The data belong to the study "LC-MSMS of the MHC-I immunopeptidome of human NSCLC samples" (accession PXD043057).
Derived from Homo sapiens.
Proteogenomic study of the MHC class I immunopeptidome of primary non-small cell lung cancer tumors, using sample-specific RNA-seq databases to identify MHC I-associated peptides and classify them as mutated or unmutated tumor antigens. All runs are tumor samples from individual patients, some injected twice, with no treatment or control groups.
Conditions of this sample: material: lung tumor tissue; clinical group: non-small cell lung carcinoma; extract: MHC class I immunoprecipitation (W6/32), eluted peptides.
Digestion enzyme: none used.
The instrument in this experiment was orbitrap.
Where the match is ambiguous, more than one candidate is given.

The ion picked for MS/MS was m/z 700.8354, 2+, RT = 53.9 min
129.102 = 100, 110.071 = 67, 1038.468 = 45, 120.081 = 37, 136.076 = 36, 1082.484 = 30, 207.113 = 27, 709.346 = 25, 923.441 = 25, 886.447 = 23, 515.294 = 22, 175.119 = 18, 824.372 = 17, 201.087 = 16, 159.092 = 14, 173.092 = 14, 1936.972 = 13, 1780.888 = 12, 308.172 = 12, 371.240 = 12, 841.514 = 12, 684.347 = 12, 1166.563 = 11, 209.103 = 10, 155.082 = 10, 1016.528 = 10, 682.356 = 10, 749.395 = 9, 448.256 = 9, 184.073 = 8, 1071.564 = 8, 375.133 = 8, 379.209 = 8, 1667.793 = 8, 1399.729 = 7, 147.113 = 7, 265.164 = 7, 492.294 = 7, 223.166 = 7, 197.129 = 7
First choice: SFKDVDQMFQR (firm)
PTMs: none; Error: +0.6 ppm; Share of listed intensity explained: 29%; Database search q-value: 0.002; Protein match: Guanylate-binding protein 2 (GBP2, P32456); Residues: 370-380; Protein's organism: Homo sapiens; Measured neutral mass: 1399.656 Da
Peak annotations: 120.081 is F immonium | 175.119 is y1+ | 207.113 is a2+ | 375.133 is int. DQM | 709.346 is y5+ | 824.372 is y6+ | 923.441 is y7+ | 1038.468 is y8+ | 1166.563 is y9+